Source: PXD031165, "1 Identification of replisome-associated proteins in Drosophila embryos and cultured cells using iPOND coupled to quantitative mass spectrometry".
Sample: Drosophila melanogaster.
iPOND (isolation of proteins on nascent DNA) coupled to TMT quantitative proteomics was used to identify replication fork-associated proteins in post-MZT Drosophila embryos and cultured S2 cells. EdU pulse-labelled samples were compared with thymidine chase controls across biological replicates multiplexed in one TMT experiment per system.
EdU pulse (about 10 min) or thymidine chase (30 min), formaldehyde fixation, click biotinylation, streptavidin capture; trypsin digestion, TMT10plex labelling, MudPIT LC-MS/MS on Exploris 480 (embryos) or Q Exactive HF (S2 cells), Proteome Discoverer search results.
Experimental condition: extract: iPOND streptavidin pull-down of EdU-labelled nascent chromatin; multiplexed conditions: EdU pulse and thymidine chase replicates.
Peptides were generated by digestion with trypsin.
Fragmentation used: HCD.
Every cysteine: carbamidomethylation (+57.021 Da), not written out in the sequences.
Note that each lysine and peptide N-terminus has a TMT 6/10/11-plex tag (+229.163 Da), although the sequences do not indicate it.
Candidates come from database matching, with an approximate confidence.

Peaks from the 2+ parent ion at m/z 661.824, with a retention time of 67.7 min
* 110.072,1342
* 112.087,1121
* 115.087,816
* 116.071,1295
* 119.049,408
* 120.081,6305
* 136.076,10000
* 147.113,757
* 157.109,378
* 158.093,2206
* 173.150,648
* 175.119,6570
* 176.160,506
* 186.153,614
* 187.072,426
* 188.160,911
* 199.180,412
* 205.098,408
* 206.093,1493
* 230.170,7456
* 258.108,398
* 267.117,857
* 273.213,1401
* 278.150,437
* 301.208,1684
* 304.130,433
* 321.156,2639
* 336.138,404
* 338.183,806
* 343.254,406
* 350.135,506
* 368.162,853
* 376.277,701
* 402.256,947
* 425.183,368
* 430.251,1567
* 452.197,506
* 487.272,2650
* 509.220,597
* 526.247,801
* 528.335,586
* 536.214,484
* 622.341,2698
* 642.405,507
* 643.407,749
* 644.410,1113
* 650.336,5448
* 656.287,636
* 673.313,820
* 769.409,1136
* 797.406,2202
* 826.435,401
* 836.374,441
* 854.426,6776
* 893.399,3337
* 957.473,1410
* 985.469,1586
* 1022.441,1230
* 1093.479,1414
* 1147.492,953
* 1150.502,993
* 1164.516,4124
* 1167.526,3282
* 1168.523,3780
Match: AEGYFGMYR 99%
Theoretical neutral mass: 1321.6328 Da
Explained intensity: 72%
Cleavages seen: 8 of 8
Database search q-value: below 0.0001
Protein: Mitochondrial glutamate carrier 2 (GC1, Q9VGF7)
Protein positions: 75-83
Peaks accounted for:
112.087,Imm-R-NH3
120.081,Imm-F
136.076,Imm-Y
157.109,y1-H2O
158.093,y1-NH3
175.119,y1
187.072,int EG
205.098,int FG
230.170,intact tag
273.213,a1
301.208,b1
321.156,y2-NH3
336.138,int FGM
338.183,y2
350.135,int EGY
368.162,int GYF
402.256,a2
425.183,int GYFG
430.251,b2
452.197,y3-NH3
487.272,b3
509.220,y4-NH3
526.247,y4
622.341,a4
650.336,b4
656.287,y5-NH3
673.313,y5
769.409,a5
797.406,b5
826.435,a6
836.374,y6
854.426,b6
893.399,y7
957.473,a7
985.469,b7
1022.441,y8